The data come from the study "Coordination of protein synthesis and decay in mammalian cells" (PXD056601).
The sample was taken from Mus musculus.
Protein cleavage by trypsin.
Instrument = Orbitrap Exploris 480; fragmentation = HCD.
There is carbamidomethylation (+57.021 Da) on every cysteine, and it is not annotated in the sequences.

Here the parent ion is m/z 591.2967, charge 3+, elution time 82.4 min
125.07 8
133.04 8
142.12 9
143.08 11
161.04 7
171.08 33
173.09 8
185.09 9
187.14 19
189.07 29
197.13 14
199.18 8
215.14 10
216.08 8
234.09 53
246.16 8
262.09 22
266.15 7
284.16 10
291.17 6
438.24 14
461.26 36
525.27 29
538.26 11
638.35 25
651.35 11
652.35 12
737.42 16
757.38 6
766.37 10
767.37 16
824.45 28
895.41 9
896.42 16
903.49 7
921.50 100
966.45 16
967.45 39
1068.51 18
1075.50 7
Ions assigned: y8 921.50; y8(2+) 461.26; b3(2+) 173.09; y8-H2O 903.49
Sequence: KESFEETLDPFSSKK, weak
Precursor neutral mass: 1770.868 Da
Further peaks fit a co-eluting peptide: LTAEDLYEAR/2 at m/z 590.79, with b2 215.14; y2 246.16; y4 538.26; y5 651.35; y6 766.37; y7 895.41; y8 966.45